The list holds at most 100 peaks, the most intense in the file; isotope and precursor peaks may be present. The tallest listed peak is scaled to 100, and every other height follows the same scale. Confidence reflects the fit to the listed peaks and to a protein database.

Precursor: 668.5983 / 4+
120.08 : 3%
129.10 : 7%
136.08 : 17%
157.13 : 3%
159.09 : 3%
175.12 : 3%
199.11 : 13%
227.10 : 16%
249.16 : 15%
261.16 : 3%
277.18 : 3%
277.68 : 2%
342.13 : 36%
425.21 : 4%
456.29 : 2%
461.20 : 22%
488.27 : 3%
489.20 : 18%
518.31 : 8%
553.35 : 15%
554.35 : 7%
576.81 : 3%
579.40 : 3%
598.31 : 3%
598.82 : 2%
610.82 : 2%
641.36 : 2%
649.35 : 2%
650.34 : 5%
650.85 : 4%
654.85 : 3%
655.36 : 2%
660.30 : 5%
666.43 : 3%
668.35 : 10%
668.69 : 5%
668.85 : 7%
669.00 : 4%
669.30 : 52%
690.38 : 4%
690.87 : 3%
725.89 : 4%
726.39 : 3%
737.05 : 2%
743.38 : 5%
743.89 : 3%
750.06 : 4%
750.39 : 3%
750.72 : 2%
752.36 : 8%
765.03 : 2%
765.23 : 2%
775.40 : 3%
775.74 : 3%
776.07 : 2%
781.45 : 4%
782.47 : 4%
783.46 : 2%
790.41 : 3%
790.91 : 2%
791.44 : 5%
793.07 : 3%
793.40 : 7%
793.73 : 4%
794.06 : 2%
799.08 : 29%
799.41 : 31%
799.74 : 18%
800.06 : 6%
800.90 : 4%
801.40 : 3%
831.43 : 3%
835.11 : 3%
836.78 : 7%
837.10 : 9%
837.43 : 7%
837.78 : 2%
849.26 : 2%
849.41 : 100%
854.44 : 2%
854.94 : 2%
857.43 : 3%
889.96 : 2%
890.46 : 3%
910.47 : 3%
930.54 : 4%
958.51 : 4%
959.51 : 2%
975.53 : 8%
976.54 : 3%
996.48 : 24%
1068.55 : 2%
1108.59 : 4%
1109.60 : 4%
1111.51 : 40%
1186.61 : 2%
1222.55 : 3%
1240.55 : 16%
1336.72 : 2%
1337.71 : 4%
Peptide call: YLADRLPELDWFGHGIREIENK
Confidence in the match: 99%
Runners-up: none
Modifications: none; Theoretical neutral mass: 2670.3554 Da; Share of listed intensity explained: 24%; From protein: Fucosyltransferase C-terminal domain-containing protein (Amuc_0762, B2UQ63); Precursor neutral mass: 2670.364 Da; Order taken from the database: R5-E8, G13-H14, G15-E20, N21-K22
Explained peaks: 261.16 [y2]; 576.81 [y10 2+]; 650.34 [y11 2+]; 743.38 [y12 2+]; 800.90 [y13 2+]; 737.05 [y18 3+]; 775.40 [y19 3+]; 799.08 [y20 3+]; 836.78 [y21 3+]; 958.51 [b8]; 1186.61 [b10]; 857.43 [b14 2+]; 129.10 [y1-H2O]; 249.16 [a2]; 120.08 [F immonium]; 136.08 [Y immonium]; 159.09 [W immonium]; 650.85 [y11 2+ isotope]; 743.89 [y12 2+ isotope]; 775.74 [y19 3+ isotope]; 776.07 [y19 3+ 2nd isotope]; 799.41 [y20 3+ isotope]; 799.74 [y20 3+ 2nd isotope]; 801.40 [y13 2+ isotope]; 959.51 [b8 isotope]

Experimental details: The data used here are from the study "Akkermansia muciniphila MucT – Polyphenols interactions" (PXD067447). The sample was obtained from Akkermansia muciniphila ATCC BAA-835. Sample details: strain: MucT (ATCC BAA-835); material: cells; medium: basal medium; treatment: vehicle control; time: 21 h. Digestion was done with trypsin. Instrument: Orbitrap Exploris 480; fragmentation: HCD.